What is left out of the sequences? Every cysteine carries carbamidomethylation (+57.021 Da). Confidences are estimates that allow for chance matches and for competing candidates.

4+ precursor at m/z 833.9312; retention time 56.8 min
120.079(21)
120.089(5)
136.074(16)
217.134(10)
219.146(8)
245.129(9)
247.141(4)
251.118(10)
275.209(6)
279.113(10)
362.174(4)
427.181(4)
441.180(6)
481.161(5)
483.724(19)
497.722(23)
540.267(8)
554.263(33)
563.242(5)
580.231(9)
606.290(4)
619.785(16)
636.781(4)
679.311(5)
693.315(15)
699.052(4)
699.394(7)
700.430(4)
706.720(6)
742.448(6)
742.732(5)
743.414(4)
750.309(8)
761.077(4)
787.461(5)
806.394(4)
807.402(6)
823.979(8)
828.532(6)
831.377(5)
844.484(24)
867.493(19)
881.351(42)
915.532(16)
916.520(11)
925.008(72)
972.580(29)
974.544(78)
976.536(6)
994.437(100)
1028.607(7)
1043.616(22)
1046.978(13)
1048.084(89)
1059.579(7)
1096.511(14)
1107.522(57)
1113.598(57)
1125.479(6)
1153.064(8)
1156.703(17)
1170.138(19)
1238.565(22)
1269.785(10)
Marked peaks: y2 +KK at 275.209, y7 at 828.532, y9 +GS at 972.580, y10 +A at 1043.616, y11 +L at 1156.703, y12 +I at 1269.785, y14^2+ +DV at 742.448, y15^2+ +Y at 823.979, y16^2+ +S at 867.493, y17^2+ +D at 925.008, y18^2+ +V at 974.544, y19^2+ +F at 1048.084, y19^3+ at 699.052, y20^2+ +M at 1113.598, y20^3+ at 742.732, y21^2+ +I at 1170.138, b6 at 750.309, b7 +M at 881.351, b7^2+ at 441.180, b8 +I at 994.437, b8^2+ at 497.722, b9 +I at 1107.522, b9^2+ at 554.263, b10 +M at 1238.565, b10^2+ at 619.785, b11^2+ +F at 693.315, internal FVD at 362.174, internal DSYD at 481.161
Putative peptide: YADREDMIIMFVDSYDVILAGSPTELLKK
Certainty: almost certain, 99%
Molecular formula: C150H238N34O47S2 | Share of listed intensity explained: 71% | Bond coverage: 16 of 28 | Measured neutral mass: 3331.696 Da | Stretches of unproven order: Y1-D6, D16-V17, G21-S22, P23-L27

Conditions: The sample comes from Homo sapiens. The digestion used trypsin. The data were collected using HCD fragmentation.